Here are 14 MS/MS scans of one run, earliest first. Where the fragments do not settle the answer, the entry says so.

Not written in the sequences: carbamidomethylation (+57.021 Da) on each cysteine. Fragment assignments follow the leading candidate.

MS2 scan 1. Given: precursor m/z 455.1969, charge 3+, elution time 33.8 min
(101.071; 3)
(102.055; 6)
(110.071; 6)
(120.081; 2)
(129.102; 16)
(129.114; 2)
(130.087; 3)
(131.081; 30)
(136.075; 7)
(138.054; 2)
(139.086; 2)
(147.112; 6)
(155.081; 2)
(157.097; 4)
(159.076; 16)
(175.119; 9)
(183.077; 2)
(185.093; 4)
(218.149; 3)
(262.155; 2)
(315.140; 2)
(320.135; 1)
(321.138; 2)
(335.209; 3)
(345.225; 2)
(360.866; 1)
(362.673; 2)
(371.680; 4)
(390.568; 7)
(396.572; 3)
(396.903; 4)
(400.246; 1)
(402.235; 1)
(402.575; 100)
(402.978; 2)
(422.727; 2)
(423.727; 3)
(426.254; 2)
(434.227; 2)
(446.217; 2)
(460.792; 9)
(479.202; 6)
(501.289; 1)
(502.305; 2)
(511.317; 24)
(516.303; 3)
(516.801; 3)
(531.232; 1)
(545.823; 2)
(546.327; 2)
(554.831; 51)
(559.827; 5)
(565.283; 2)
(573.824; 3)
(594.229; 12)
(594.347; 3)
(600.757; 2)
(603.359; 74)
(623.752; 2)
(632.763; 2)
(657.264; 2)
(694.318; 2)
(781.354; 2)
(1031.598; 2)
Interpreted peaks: 110.07 imm H, 129.10 a2, 129.11 imm R, 139.09 b2-H2O, 157.10 b2, 175.12 y1, 262.16 y2, 320.14 b6-H2O++, 479.20 y4, 594.23 y5, 600.76 y11-CH4SO++, 623.75 y11-H2O++, 632.76 y11++, 657.26 b6
Peptide candidates:
- VGM(ox)HDTIDGCSR | fairly high, 90%
Monoisotopic mass: 1362.5656 Da

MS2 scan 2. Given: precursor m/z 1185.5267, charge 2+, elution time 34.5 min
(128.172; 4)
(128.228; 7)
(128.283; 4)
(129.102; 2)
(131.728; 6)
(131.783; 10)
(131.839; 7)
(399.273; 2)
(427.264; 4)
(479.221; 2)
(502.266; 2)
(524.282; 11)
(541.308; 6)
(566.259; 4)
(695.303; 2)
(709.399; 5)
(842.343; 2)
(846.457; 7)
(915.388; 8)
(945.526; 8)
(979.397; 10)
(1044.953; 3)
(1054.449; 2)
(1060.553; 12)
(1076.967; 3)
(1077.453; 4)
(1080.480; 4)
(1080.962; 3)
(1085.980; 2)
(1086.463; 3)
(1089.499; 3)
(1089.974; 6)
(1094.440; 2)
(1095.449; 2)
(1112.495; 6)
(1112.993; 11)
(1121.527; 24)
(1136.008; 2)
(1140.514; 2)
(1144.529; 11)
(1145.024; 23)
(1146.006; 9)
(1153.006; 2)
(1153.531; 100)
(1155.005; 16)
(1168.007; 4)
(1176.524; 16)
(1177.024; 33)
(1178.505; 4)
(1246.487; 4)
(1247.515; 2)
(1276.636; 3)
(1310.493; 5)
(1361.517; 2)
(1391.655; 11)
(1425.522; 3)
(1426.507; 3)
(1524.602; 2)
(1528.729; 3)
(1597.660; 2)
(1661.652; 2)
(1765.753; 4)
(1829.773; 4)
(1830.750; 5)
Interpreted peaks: 129.10 y1-H2O, 399.27 a4, 427.26 b4, 479.22 y4, 502.27 y5-CH4SO, 524.28 b5-NH3, 541.31 b5, 566.26 y5, 695.30 y6, 709.40 b7, 842.34 y7, 846.46 b8, 915.39 y16++, 945.53 b9, 979.40 y8, 1060.55 b10, 1076.97 b19++, 1077.45 y19-NH3++, 1085.98 y19++, 1094.44 y9, 1095.45 y9 isotope, 1112.50 b20++, 1112.99 b20++ isotope, 1153.53 precursor-CH4SO++, 1176.52 precursor-H2O++, 1177.02 precursor-NH3++, 1276.64 b12, 1310.49 y11, 1391.66 b13, 1425.52 y12, 1524.60 y13, 1528.73 b14, 1597.66 y14-CH4SO, 1661.65 y14, 1765.75 y16-CH4SO, 1829.77 y16
Peptide candidates:
- KANINPAHVDSEDHM(ox)ESNM(ox)AK | high, 99%
Monoisotopic mass: 2369.0376 Da
Species: Bacteroides intestinalis

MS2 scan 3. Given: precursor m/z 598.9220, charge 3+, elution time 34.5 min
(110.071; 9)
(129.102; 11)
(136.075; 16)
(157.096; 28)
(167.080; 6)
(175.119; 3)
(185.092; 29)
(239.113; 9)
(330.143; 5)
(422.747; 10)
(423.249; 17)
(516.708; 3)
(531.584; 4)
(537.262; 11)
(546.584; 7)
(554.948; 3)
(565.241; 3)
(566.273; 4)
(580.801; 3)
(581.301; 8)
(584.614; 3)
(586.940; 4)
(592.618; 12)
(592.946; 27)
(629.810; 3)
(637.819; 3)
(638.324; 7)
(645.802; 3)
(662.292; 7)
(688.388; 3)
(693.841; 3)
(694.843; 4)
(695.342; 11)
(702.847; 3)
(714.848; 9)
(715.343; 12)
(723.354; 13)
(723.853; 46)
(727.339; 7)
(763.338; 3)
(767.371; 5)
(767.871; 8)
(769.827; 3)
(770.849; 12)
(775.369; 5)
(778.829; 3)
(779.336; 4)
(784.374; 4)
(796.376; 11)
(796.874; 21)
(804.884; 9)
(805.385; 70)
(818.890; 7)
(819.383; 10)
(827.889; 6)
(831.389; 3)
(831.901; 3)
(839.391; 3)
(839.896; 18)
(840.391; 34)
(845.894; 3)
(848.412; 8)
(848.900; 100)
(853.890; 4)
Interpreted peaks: 110.07 imm H, 136.08 imm Y, 175.12 y1, 239.11 b2, 516.71 b8++, 565.24 y4, 662.29 y5, 763.34 y6, 769.83 y12-H2O++, 778.83 y12++, 779.34 y12++ isotope
Peptide candidates:
- THYNDTYHTPNM(ox)ER | fairly high, 90%
Monoisotopic mass: 1793.7427 Da

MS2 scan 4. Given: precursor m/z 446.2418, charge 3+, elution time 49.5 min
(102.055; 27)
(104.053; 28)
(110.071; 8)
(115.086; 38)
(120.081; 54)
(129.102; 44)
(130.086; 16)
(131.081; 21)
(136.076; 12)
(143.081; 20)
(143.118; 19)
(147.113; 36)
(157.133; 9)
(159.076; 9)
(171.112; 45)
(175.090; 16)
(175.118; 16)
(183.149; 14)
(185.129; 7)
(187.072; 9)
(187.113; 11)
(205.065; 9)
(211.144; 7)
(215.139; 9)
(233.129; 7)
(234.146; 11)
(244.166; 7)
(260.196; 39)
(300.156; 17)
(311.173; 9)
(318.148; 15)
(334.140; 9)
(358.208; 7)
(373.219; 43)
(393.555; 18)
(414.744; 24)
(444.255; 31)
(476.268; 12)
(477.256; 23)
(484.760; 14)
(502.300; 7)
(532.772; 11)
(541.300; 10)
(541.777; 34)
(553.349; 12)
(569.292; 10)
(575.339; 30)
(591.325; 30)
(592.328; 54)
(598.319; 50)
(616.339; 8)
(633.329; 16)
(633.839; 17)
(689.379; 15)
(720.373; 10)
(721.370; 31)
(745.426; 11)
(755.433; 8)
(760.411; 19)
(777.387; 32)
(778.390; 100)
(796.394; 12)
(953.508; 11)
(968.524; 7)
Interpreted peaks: 102.06 imm E, 110.07 imm H, 129.10 y1-H2O, 130.09 y1-NH3, 131.08 a2, 147.11 y1, 159.08 b2, 393.56 y11+++, 484.76 y9++, 502.30 y5, 541.30 y10++, 616.34 y12-H2O++, 968.52 y9
Peptide candidates:
- SAPISLEHGLQGK | fairly high, 90%
Monoisotopic mass: 1335.7147 Da
Species: Bacteroides intestinalis

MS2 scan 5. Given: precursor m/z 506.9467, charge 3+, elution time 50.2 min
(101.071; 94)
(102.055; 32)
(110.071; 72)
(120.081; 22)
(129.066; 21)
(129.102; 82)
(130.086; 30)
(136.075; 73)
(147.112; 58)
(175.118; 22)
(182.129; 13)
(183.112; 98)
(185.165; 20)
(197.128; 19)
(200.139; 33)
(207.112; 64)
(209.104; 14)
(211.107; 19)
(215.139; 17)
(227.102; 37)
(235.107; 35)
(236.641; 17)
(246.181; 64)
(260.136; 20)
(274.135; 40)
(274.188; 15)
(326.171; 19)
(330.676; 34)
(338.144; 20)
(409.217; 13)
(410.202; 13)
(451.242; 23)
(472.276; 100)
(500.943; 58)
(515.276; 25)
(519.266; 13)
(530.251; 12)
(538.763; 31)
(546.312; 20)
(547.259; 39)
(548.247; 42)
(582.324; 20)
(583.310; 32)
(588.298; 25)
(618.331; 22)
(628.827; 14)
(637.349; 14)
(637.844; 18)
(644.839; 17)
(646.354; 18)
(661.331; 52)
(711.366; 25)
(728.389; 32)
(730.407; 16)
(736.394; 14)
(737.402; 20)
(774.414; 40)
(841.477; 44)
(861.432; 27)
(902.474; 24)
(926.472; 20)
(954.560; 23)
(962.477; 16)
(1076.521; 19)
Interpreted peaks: 101.07 a1, 102.06 imm E, 110.07 imm H, 129.10 y1-H2O, 130.09 y1-NH3, 147.11 y1, 200.14 a2, 209.10 internal-AH, 211.11 b2-NH3, 227.10 internal-PE, 236.64 y4++, 246.18 y2, 274.14 b5-H2O++, 326.17 internal-PEV, 330.68 b6-H2O++, 338.14 internal-EAH, 410.20 b4-H2O, 472.28 y4, 500.94 precursor-H2O+++, 515.28 b9-H2O++, 546.31 y9++, 547.26 b5-H2O, 548.25 b5-NH3, 582.32 y5-H2O, 583.31 y5-NH3, 637.35 y11-H2O++, 637.84 y11-NH3++, 646.35 y11++, 661.33 b6-NH3, 711.37 y6-NH3, 728.39 y6, 774.41 b7-NH3, 841.48 y7, 902.47 b8-NH3, 954.56 y8
Peptide candidates:
- QVEAHLLQQPEVK | high, 99%
Monoisotopic mass: 1517.8202 Da

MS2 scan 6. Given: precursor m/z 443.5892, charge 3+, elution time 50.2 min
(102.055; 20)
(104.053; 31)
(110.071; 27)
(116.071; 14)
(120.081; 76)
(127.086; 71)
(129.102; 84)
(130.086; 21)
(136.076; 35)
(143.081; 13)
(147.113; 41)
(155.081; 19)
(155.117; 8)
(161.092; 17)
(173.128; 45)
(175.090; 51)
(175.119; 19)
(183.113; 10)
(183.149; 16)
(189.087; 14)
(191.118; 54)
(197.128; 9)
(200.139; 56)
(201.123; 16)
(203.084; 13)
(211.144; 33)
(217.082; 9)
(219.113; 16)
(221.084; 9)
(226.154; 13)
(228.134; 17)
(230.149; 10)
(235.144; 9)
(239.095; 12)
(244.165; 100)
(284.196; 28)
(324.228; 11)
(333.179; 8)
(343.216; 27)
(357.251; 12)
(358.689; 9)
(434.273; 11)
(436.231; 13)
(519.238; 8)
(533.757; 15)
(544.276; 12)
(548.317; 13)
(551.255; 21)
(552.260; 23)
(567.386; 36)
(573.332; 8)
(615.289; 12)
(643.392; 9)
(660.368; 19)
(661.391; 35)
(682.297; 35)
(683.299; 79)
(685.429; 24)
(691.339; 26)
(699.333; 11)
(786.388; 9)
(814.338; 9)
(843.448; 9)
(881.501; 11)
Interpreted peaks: 102.06 imm E, 120.08 imm F, 129.10 y1-H2O, 130.09 y1-NH3, 147.11 y1, 191.12 a2, 219.11 b2, 226.15 y2-H2O, 244.17 y2, 284.20 y5++, 324.23 internal-PLI, 357.25 y3, 567.39 y5, 691.34 b6, 881.50 y8
Peptide candidates:
- AFTKNEAPLIPK | high, 99%
Monoisotopic mass: 1327.7500 Da

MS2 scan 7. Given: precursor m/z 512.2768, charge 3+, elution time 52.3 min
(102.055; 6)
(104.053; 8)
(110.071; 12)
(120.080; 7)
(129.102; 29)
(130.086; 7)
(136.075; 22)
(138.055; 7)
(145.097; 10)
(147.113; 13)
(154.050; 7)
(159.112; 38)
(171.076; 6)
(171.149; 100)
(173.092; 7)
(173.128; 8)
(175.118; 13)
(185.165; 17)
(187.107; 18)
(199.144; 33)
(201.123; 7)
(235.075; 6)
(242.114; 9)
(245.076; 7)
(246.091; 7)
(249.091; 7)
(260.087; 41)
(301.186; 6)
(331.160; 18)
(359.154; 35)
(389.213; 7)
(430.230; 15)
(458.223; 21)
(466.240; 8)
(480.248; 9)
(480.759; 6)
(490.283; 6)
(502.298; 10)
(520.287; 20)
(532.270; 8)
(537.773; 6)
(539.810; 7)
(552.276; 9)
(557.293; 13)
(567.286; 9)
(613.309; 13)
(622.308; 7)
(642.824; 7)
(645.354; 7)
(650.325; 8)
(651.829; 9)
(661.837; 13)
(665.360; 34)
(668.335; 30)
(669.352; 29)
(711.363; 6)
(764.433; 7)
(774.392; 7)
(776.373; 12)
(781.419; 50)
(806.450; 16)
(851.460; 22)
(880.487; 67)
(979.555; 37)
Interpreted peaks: 102.06 imm E, 129.10 y1-H2O, 130.09 y1-NH3, 136.08 imm Y, 147.11 y1, 185.17 a2, 539.81 y9++, 661.84 y11++, 711.36 y12++, 851.46 y7
Peptide candidates:
- LVDEINASNRYIK | fairly high, 90%
Monoisotopic mass: 1533.8151 Da
Probable co-eluting peptide: ATSVYLVDR/2 at m/z 512.28, with 173.09 b2, 175.12 y1, 389.21 y3, 502.30 y4, 665.36 y5, 764.43 y6

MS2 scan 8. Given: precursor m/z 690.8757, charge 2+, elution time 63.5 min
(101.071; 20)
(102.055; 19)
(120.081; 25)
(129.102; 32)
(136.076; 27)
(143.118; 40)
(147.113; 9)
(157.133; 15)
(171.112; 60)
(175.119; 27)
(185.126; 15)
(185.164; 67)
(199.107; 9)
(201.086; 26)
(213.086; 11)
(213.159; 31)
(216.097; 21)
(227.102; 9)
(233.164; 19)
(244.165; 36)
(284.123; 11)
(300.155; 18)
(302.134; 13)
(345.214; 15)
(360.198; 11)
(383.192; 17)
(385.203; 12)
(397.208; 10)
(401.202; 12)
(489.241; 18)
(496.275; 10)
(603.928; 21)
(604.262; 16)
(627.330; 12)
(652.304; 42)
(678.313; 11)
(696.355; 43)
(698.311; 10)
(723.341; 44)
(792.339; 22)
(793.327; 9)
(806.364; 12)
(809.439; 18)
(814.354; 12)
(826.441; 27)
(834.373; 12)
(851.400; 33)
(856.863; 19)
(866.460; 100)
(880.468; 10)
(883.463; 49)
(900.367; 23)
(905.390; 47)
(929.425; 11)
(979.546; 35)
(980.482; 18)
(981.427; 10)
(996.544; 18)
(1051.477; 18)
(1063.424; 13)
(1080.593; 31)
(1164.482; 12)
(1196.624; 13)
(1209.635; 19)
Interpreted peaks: 102.06 imm E, 129.10 y1-H2O, 136.08 imm Y, 143.12 a2, 147.11 y1, 171.11 b2, 244.17 y2, 284.12 internal-AET-H2O, 300.16 b3, 302.13 internal-AET, 345.21 y3, 383.19 b4-H2O, 401.20 b4, 496.28 b5-H2O, 696.36 y6, 809.44 y7, 866.46 y8, 979.55 y9, 1080.59 y10, 1209.64 y11
Peptide candidates:
- VAETLGISTYTPK with an M+1 precursor | fairly high, 90%
Monoisotopic mass: 1378.7344 Da
Probable co-eluting peptide: IVSEKDFAQAEQAYENAR/3 at m/z 690.33, with 175.12 y1, 213.16 b2, 360.20 y3, 489.24 y4, 652.30 y5, 723.34 y6, 851.40 y7, 1051.48 y9

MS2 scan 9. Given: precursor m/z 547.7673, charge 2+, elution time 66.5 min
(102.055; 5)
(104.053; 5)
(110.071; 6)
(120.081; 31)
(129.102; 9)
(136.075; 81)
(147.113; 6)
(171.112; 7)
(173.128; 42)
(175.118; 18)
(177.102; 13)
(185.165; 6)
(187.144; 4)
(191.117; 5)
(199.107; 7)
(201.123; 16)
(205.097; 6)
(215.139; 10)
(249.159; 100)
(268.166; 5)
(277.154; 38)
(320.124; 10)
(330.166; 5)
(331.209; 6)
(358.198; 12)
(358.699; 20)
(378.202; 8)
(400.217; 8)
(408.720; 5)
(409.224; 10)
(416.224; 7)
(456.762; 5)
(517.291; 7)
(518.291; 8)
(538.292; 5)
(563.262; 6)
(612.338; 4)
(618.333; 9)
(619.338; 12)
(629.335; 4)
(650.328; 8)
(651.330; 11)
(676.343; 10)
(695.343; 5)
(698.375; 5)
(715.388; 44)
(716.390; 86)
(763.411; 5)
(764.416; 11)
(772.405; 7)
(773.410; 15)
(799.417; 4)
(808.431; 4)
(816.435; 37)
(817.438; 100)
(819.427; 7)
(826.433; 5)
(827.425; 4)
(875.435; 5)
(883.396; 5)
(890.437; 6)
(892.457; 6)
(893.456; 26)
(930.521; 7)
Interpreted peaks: 104.05 imm M, 120.08 imm F, 175.12 y1, 177.10 a2, 205.10 b2, 320.12 b3, 330.17 y6-NH3++, 416.22 y4, 563.26 y5, 676.34 y6, 890.44 y8
Peptide candidates:
- GFDVLM(ox)GPSR | fairly high, 90%
Monoisotopic mass: 1093.5226 Da
Probable co-eluting peptide: YITPTWGVR/2 at m/z 546.79, with 277.15 b2, 331.21 y3, 378.20 b3, 618.33 y5, 715.39 y6, 816.44 y7

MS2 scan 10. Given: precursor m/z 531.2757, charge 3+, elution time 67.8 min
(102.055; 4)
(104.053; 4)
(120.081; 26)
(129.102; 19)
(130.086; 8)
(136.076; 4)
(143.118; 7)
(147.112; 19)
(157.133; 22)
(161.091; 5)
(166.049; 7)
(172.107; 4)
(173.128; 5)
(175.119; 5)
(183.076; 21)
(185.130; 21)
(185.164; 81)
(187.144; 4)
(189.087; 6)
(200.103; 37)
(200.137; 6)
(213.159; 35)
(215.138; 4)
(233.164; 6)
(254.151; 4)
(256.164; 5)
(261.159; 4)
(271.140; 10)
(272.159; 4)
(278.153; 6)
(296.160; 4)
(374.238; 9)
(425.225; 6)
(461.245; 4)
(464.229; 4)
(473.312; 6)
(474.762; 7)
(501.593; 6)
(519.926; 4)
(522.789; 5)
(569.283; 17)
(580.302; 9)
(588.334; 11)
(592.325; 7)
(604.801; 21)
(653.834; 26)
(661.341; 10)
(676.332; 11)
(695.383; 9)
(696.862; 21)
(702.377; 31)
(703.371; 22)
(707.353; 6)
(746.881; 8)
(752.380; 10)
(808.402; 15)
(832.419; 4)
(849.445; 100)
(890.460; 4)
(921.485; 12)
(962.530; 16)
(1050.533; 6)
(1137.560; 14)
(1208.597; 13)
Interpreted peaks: 102.06 imm E, 104.05 imm M, 129.10 y1-H2O, 130.09 y1-NH3, 147.11 y1, 172.11 a2, 183.08 b2-NH3, 200.10 b2, 254.15 internal-LAS-H2O, 256.16 internal-ALA, 271.14 b3, 272.16 internal-LAS, 278.15 y2, 461.25 y7++, 464.23 y3, 569.28 y9++, 592.33 y4, 604.80 y10++, 661.34 y11++, 696.86 y12++, 707.35 y5, 752.38 y13-NH3++, 808.40 y6, 921.49 y7, 1050.53 y8, 1137.56 y9, 1208.60 y10
Peptide candidates:
- AQALASELTDKWMK | high, 99%
Monoisotopic mass: 1590.8076 Da
Probable co-eluting peptide: VLFNDVNLK/2 at m/z 531.30, with 213.16 b2, 374.24 y3, 588.33 y5, 702.38 y6, 849.45 y7, 962.53 y8

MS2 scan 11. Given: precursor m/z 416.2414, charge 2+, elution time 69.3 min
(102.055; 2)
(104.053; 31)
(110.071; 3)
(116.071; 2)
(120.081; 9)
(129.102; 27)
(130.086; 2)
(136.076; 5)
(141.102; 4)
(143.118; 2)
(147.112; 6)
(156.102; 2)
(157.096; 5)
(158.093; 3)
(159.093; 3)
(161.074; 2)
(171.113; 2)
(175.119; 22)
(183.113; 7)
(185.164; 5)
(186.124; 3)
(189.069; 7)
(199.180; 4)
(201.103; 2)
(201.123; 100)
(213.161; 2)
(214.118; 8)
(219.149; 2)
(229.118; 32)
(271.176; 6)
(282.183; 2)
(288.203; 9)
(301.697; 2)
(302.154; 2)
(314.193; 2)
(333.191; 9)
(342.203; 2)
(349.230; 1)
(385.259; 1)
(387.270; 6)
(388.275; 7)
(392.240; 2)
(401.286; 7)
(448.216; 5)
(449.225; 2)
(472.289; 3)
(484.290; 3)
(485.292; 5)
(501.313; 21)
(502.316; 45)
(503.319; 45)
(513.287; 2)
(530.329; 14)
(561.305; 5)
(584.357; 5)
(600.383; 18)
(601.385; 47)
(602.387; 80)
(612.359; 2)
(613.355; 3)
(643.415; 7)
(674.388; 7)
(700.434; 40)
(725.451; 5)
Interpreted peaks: 102.06 imm E, 104.05 imm M, 158.09 y1-NH3, 161.07 a2, 175.12 y1, 189.07 b2, 271.18 y2-NH3, 288.20 y2, 302.15 b3, 401.29 y3, 530.33 y4, 643.42 y5, 700.43 y6
Peptide candidates:
- MGLEILR | high, 99%
Monoisotopic mass: 830.4684 Da

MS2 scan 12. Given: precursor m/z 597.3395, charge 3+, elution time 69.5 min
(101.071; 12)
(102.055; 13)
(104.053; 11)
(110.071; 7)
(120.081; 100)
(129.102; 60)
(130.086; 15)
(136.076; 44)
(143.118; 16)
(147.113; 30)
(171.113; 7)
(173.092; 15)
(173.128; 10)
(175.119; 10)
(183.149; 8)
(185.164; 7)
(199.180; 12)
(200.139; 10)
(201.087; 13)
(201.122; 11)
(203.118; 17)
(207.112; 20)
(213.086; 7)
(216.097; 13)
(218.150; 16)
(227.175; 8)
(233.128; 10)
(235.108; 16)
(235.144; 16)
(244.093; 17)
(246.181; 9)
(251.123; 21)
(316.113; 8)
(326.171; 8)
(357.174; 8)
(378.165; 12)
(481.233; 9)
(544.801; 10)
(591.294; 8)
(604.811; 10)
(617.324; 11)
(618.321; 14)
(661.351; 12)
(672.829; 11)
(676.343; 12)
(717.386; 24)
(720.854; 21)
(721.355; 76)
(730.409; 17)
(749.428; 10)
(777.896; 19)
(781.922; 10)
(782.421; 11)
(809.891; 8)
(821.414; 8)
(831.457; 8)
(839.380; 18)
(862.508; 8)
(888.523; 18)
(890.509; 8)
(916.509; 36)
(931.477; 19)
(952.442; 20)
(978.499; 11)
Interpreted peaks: 101.07 imm Q, 102.06 imm E, 120.08 imm F, 129.10 y1-H2O, 130.09 y1-NH3, 147.11 y1, 246.18 y2, 781.92 y13++, 782.42 y13++ isotope, 831.46 y14++, 862.51 y7
Peptide candidates:
- KVTDKDIQINIFEVK | fairly high, 90%
Monoisotopic mass: 1788.9985 Da

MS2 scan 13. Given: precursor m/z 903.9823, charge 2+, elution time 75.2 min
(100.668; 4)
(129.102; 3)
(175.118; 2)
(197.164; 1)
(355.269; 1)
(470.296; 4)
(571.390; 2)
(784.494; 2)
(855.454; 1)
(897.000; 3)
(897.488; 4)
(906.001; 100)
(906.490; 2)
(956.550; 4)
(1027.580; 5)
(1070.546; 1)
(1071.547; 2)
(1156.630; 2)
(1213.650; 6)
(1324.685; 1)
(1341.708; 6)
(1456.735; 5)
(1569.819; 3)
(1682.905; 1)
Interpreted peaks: 129.10 y1-H2O, 1070.55 y10
Peptide candidates:
- APEINVIPNTISPNEAK | low, 60%
- anything else | low, 40%

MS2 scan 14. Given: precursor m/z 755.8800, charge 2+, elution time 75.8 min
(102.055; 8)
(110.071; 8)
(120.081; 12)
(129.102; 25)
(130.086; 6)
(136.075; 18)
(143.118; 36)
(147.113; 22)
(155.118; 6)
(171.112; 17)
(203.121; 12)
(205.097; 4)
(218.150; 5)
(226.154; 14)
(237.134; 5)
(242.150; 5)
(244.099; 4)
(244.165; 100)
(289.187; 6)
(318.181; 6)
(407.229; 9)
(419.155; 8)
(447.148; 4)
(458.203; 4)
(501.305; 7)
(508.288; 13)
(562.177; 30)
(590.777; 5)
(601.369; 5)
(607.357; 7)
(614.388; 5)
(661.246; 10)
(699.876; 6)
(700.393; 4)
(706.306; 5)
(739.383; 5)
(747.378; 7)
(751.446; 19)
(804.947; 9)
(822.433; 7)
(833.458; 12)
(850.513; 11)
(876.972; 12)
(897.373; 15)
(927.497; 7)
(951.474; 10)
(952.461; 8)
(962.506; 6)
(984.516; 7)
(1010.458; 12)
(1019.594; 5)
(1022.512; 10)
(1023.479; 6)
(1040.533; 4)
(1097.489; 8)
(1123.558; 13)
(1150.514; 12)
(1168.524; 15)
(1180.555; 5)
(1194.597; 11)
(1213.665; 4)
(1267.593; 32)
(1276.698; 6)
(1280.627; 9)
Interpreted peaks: 110.07 imm H, 129.10 y1-H2O, 130.09 y1-NH3, 136.08 imm Y, 143.12 internal-AV-CO, 147.11 y1, 171.11 internal-AV, 226.15 y2-H2O, 237.13 internal-VH, 244.17 y2, 419.16 a4, 447.15 b4, 501.31 y5, 562.18 b5, 614.39 y6, 661.25 b6, 751.45 y7, 850.51 y8, 897.37 b8, 1010.46 b9, 1097.49 b10, 1150.51 b11-H2O, 1168.52 b11, 1267.59 b12
Peptide candidates:
- (pyro)-QGDYDVVHLSAVPK | high, 99%
Monoisotopic mass: 1509.7464 Da

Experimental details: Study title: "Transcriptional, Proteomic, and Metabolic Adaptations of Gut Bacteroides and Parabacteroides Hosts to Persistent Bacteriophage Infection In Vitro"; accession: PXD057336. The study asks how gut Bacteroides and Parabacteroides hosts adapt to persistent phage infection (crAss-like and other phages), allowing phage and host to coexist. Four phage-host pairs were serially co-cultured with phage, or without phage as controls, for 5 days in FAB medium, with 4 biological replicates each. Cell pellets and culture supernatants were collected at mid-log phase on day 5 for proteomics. Proteins were subjected to digestion with trypsin. Fragmentation by HCD; spectra measured on Orbitrap Exploris 480.